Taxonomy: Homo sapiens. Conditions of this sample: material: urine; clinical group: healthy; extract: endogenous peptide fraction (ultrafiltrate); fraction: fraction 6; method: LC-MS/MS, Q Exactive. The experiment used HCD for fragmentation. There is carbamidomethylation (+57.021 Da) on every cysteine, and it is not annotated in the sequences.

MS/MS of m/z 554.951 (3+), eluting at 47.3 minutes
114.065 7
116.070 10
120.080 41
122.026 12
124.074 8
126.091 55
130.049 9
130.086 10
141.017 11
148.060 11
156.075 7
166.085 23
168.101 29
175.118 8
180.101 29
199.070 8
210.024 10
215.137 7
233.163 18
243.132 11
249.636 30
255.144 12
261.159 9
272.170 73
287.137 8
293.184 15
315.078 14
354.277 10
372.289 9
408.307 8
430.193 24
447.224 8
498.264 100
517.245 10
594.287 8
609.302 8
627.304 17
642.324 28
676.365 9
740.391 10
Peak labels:
- y1, 175.12
- y2, 272.17
- y4, 498.26
- y4^2+, 249.64
- y5, 627.30
- y6, 740.39
- b2, 261.16
- b4, 447.22
- b5, 594.29
- y2-17, 255.14
- y5-18, 609.30
- a2, 233.16
- LE-28 internal, 215.14
- LE internal, 243.13
- imm. F, 120.08
Putative peptide: FLEGFLSELEPEPR
Probability correct: 99%
Formula: C77H115N17O24 | Monoisotopic mass: 1661.8301 Da | Share of listed intensity explained: 49% | Bonds covered: 8 of 13 | Protein match: Adipocyte enhancer-binding protein 1 (AEBP1, Q8IUX7) | Location: 37-50 | Species: Homo sapiens | Precursor neutral mass: 1661.831 Da